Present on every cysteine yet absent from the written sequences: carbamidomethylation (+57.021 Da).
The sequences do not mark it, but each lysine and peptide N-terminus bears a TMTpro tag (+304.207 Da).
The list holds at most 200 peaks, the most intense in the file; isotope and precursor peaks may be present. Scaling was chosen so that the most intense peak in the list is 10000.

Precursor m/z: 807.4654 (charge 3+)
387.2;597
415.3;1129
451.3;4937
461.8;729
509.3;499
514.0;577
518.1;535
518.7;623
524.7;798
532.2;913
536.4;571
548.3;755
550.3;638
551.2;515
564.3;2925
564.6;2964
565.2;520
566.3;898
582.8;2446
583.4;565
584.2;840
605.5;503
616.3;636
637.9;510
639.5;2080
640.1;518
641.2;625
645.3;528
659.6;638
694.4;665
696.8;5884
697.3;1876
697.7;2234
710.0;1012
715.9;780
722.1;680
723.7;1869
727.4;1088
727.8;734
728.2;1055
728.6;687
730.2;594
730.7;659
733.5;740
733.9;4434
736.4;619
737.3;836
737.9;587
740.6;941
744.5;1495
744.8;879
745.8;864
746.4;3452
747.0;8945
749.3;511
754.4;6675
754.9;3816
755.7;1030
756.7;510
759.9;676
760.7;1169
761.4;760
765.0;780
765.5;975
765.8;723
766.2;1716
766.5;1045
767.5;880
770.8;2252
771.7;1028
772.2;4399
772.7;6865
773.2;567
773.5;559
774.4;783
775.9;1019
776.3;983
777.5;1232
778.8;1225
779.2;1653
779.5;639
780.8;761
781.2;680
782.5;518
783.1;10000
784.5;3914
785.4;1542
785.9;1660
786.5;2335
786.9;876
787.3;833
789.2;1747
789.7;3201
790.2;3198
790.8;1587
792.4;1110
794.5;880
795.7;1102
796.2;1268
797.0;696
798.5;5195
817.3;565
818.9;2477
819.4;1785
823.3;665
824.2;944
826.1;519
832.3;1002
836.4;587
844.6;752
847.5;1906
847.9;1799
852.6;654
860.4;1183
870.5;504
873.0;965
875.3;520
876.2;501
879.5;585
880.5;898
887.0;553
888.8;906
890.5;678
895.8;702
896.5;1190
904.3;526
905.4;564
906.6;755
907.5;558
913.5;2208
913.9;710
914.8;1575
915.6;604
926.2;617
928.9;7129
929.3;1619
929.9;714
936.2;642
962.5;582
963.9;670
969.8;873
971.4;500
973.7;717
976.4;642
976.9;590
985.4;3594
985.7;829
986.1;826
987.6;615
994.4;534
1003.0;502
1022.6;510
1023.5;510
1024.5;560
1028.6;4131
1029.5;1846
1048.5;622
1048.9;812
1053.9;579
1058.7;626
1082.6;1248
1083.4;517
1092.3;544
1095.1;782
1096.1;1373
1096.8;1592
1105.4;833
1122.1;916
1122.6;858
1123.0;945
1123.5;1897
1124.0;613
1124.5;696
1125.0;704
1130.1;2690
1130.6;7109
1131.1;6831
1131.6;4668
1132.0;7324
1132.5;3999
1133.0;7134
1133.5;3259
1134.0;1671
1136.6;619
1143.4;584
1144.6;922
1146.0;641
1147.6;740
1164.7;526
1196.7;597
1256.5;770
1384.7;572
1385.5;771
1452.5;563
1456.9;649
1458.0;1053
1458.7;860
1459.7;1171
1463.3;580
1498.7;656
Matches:
1. KGQLELDDEGYLK (very strong)
Mods: only the fixed ones; Calculated monoisotopic mass: 2419.3780 Da; Mass error: -1.5 ppm; Bond coverage: 9 of 12; Neutral mass: 2419.374 Da; Specificity: one end was not made by the enzyme; Order not fixed by the main ion series: K1-G2, Q3-E5
Annotation: 451.3 -> y1+; 564.3 -> y2+; 727.4 -> y3+; 784.5 -> y4+; 913.5 -> y5+; 1028.6 -> y6+; 794.5 -> b2+; 1164.7 -> b5+; 582.8 -> b5++; 639.5 -> b6++; 696.8 -> b7++; 754.4 -> b8++; 818.9 -> b9++; 847.5 -> b10++; 928.9 -> b11++; 985.4 -> b12++; 896.5 -> y5-NH3+; 777.5 -> b2-NH3+; 766.5 -> a2+ or y4-H2O+; 785.4 -> y4+ isotope; 1029.5 -> y6+ isotope

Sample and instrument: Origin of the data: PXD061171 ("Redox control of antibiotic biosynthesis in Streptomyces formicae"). The sample analysed here came from Streptomyces formicae. The protease here was trypsin. Acquisition details: instrument Orbitrap Eclipse, fragmentation CID. The fragment scans are low resolution (about ±0.5 m/z).